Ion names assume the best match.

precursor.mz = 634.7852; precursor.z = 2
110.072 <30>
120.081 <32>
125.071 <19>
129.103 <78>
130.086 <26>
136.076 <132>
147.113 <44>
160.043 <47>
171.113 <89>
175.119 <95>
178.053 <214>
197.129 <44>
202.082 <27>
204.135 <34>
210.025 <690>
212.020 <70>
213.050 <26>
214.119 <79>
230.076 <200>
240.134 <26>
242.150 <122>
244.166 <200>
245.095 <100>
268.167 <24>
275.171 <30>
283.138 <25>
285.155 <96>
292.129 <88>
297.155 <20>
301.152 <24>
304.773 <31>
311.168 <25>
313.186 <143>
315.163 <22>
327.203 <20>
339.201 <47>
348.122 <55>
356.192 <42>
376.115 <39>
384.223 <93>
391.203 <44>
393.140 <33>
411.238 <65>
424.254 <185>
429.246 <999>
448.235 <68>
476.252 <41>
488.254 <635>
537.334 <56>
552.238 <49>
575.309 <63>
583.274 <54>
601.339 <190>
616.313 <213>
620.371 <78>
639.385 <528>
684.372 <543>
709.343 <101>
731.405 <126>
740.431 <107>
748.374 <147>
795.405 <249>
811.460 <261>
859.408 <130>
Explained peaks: 147.113 [y1] | 244.166 [y2] | 391.203 [y3] | 488.254 [y4] | 601.339 [y5] | 748.374 [y6] | 230.076 [b2] | 393.140 [b3] | 129.103 [y1-H2O] | 130.086 [y1-NH3] | 327.203 [y3-CH4SO] | 424.254 [y4-CH4SO] | 684.372 [y6-CH4SO] | 859.408 [y7-NH3] | 213.050 [b2-NH3] | 376.115 [b3-NH3] | 202.082 [a2] | 136.076 [Imm-Y]
Call: DNYQM(+15.99)LPM(+15.99)PK
Est. probability: 99%
Monoisotopic mass: 1267.5577 Da; Cleavages seen: 8 of 9; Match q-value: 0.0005; From protein: FAD-binding domain-containing protein (CHLRE_16g690431v5, A8JAG1); Location: 485-494; Order taken from the database: D1-N2
Looks chimeric with: AVAAAAATPLPGAGK, charge 2, m/z 633.37; its peaks: 171.113 [b2] | 204.135 [y2] | 242.150 [b3] | 275.171 [y3] | 313.186 [b4] | 384.223 [b5] | 429.246 [y5] | 639.385 [y7] | 740.431 [y8]

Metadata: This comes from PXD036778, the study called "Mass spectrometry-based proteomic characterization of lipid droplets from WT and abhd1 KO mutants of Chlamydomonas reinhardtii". The sample analysed here came from Chlamydomonas reinhardtii. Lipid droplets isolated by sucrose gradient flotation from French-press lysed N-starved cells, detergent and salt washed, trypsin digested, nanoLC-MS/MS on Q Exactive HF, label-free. Proteins were proteolysed with trypsin. The mass spectrometer used for acquisition was Q Exactive HF.